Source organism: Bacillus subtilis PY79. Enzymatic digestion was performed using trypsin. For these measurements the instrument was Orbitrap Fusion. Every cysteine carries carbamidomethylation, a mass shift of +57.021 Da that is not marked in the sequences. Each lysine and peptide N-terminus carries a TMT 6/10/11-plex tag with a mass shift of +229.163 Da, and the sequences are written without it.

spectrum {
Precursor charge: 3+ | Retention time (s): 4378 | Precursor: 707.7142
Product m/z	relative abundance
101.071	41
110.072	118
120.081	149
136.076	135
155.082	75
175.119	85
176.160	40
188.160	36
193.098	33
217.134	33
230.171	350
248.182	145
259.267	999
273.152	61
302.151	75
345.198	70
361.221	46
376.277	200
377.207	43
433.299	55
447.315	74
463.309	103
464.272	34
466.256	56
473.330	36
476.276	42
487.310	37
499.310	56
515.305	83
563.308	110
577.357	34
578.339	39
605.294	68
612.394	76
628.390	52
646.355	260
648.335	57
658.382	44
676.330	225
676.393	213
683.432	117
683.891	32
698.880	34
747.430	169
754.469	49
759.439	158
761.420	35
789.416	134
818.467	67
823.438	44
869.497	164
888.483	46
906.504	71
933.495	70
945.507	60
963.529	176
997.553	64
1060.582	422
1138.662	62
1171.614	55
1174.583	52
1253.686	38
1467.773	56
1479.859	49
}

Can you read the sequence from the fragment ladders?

The precursor appears at m/z 707.7142 with charge 3+; its neutral mass is 2120.121 Da.

From a start of water plus a proton (19.018), the y ions read from the C-terminal end:
y1 175.119: +156.101 = R
y3 361.221: +186.102 = a gap that fits S + V (order open)
y 646.355: +285.134 = a gap that fits E + R, or V + W (order open)
y 759.439: +113.084 = L/I
y 906.504: +147.065 = F
y 963.529: +57.025 = G
y 1060.582: +97.053 = P
Subtracting the last y ion from MH+: 1060.55 = a gap that this step does not resolve

The b series goes from the N-terminus, and its starting value is a proton (1.007):
b1 377.207: +376.200 = M(+15.99) with the terminal +229.16
b2 476.276: +99.069 = V
b3 563.308: +87.032 = S
b4 676.393: +113.085 = L/I
b5 747.430: +71.037 = A
b6 818.467: +71.037 = A
b7 933.495: +115.028 = D

Across the two ladders, b 933.495 to the complement of y 1060.582: 128.06 = Q

Together the steps give M(+15.99)VSLAADQPGFL[285.134 Da][186.102 Da]R, with each open stretch written as its mass. L = Leu or Ile.

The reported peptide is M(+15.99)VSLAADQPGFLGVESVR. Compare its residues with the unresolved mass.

GVE accounts for the 285.134 gap (calc. 285.132).
SV accounts for the 186.102 gap (calc. 186.100).
The whole peptide comes to 2120.114 Da, against 2120.121 measured.

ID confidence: confident, 99%
Peaks accounted for: 175.119: y1 +R | 361.221: y3 +SV | 646.355: y6 +GVE | 759.439: y7 +L | 906.504: y8 +F | 963.529: y9 +G | 1060.582: y10 +P | 823.438: y16++ | 377.207: b1 +M(+15.99) | 476.276: b2 +V | 563.308: b3 +S | 676.393: b4 +L | 747.430: b5 +A | 818.467: b6 +A | 933.495: b7 +D | 1171.614: y11-NH3 | 499.310: b3-CH4SO | 612.394: b4-CH4SO | 658.382: b4-H2O | 683.432: b5-CH4SO | 754.469: b6-CH4SO | 869.497: b7-CH4SO | 997.553: b8-CH4SO | 302.151: internal PGF | 101.071: immonium Q | 120.081: immonium F | 230.171: whole tag